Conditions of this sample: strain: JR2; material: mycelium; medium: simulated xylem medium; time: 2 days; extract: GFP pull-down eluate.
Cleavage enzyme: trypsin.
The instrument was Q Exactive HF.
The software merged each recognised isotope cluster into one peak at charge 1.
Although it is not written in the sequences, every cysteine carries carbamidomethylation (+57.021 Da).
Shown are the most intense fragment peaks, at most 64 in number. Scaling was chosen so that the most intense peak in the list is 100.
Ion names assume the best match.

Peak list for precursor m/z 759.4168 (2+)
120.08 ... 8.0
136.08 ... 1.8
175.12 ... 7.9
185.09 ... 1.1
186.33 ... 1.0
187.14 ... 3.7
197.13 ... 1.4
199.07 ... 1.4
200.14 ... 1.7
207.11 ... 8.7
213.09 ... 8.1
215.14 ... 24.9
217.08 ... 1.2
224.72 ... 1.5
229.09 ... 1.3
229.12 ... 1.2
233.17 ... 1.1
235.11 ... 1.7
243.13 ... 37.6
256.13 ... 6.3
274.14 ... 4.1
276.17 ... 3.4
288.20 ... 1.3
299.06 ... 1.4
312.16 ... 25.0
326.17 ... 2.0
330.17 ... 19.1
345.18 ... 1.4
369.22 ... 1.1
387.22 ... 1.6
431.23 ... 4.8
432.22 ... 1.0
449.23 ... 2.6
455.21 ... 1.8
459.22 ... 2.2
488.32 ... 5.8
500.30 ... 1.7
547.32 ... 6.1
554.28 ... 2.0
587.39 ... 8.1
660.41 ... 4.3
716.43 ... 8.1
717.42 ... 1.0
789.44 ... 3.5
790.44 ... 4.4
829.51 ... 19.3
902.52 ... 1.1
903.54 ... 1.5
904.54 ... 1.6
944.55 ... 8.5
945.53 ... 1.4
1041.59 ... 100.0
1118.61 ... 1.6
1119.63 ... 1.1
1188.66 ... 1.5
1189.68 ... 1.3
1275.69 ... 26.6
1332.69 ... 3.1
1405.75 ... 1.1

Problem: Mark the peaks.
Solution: {"1041.59": "y9", "243.13": "b2", "1275.69": "y11", "312.16": "b3-H2O", "215.14": "a2", "829.51": "y7", "330.17": "b3", "207.11": "internal-SF-CO", "716.43": "y6", "587.39": "y5", "213.09": "internal-PD", "120.08": "imm. F", "175.12": "y1", "488.32": "y4", "459.22": "b4-H2O", "554.28": "internal-PDLEV", "326.17": "internal-PDL", "455.21": "internal-PDLE", "235.11": "internal-SF", "1188.66": "y10", "199.07": "internal-ES-H2O", "288.20": "y2", "217.08": "internal-ES", "229.12": "internal-DL", "185.09": "internal-PD-CO"}

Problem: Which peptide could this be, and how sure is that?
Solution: LESFPDLEVSIIR (firm, 99%)

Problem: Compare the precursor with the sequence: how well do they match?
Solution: Calculation gives m/z 759.4141, hence an error of +3.5 ppm.